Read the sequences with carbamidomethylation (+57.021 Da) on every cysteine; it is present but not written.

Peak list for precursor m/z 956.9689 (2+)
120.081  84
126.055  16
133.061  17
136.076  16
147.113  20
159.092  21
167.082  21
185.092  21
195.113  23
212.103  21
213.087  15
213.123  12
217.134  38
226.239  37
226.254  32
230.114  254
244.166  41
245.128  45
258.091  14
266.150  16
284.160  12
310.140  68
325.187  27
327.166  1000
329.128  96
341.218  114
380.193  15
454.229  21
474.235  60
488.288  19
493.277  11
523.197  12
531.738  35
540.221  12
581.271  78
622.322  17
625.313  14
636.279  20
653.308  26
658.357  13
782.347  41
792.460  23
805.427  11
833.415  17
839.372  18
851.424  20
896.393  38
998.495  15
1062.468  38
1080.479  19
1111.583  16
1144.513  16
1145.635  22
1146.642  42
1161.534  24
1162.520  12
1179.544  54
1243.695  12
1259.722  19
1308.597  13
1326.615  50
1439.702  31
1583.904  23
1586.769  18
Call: CPAPNLEGGPSVFIFPPN [99%]
Modifications: only the fixed ones | Formula: C88H129N21O25S | Monoisotopic mass: 1911.9189 Da | Error: +2.3 ppm | Intensity explained: 77% | Bond coverage: 14 of 17 | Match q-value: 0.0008 | Termini: one end was not made by the enzyme | Order not shown by the fragments: C1-P2, P4-N5, P10-S11
Fragment assignments:
y(3) 327.17
y(2) 230.11
b(3) 329.13
imm(F) 120.08
y(3)-NH3 310.14
y(4) 474.24
b(12) 1179.54
b(13) 1326.62
int. FP 245.13
b(7) 782.35
b(9) 896.39
int. FP-CO 217.13
b(11)-H2O 1062.47
b(14) 1439.70
int. PNL 325.19
b(6) 653.31
b(12)-H2O 1161.53
int. PP 195.11
int. PNLE 454.23
int. PS-H2O 167.08
y(2)-H2O 212.10
int. PS 185.09
b(6)-NH3 636.28
b(11) 1080.48
b(15) 1586.77
b(8) 839.37
int. PAPNLE 622.32
y(1) 133.06
int. PAP 266.15
y(2)-NH3 213.09
int. PAPN 380.19
b(2) 258.09
a(6) 625.31
b(13)-H2O 1308.60
int. PSV 284.16
b(5) 540.22
b(5)-NH3 523.20
b(12)-NH3 1162.52
int. PAPNL 493.28

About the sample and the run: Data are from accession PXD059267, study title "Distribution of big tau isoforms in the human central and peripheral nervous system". The origin of the sample is Homo sapiens. The study maps the distribution of big tau, a longer tau isoform containing exon 4a-long of MAPT, across human central and peripheral nervous tissues by mass spectrometry. These runs analyse tryptic digests of human spinal cord, sciatic nerve and brain tissue to confirm the big tau sequence. Enzymatic digestion was performed using trypsin. The instrument was Orbitrap Exploris 480, and the fragmentation method was HCD.